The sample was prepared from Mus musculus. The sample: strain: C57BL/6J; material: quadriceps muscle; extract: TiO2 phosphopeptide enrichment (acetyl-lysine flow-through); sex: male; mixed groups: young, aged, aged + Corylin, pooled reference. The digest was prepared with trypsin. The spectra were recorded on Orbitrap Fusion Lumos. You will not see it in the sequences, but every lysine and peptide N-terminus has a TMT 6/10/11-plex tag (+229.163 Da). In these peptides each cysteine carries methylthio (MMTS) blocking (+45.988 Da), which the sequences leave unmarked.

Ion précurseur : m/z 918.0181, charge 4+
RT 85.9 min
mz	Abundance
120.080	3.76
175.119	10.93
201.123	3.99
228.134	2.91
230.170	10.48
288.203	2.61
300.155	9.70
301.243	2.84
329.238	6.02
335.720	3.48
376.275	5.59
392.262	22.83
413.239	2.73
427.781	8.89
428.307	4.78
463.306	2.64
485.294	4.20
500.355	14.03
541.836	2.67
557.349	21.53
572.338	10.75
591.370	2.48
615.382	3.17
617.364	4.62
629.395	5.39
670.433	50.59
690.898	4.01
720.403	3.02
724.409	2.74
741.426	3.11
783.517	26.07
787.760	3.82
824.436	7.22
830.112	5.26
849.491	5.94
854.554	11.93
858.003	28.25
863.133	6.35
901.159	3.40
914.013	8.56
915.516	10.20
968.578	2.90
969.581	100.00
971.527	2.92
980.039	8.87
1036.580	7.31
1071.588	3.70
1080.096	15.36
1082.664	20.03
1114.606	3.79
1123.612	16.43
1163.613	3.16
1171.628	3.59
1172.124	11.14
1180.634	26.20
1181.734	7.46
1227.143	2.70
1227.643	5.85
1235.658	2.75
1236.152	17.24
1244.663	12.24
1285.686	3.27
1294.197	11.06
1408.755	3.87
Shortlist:
1) VVELLADIVQNSSLEDSQIEKERDVILR - secure, 99%
Mods: only the fixed ones
Mass error: +0.8 ppm
Bond coverage: 21 of 27
Protein's organism: Mus musculus
Neutral mass: 3668.043 Da
Peak identities: y1 at 175.119; int(SL) at 201.123; int(VQ) at 228.134; cleaved tag at 230.170; y2 at 288.203; int(LAD) at 300.155; a1 at 301.243; b1 at 329.238; int(LLAD) at 413.239; b2 at 428.307; y4 at 500.355; b3 at 557.349; y12(3+) at 572.338; y5 at 615.382; y8(2+) at 629.395; b4 at 670.433; y16(3+) at 720.403; b5 at 783.517; y19(3+) at 830.112; y12-17(2+) at 849.491; b6 at 854.554; y12(2+) at 858.003; y20(3+) at 863.133; y13(2+) at 915.516; b7 at 969.581; y14-17(2+) at 971.527; y14(2+) at 980.039; y15(2+) at 1036.580; y16-17(2+) at 1071.588; y16(2+) at 1080.096; b8 at 1082.664; y17-18(2+) at 1114.606; y17(2+) at 1123.612; y18-18(2+) at 1171.628; y18-17(2+) at 1172.124; y18(2+) at 1180.634; b9 at 1181.734; y19-18(2+) at 1235.658; y19-17(2+) at 1236.152; y19(2+) at 1244.663; y20-17(2+) at 1285.686; y20(2+) at 1294.197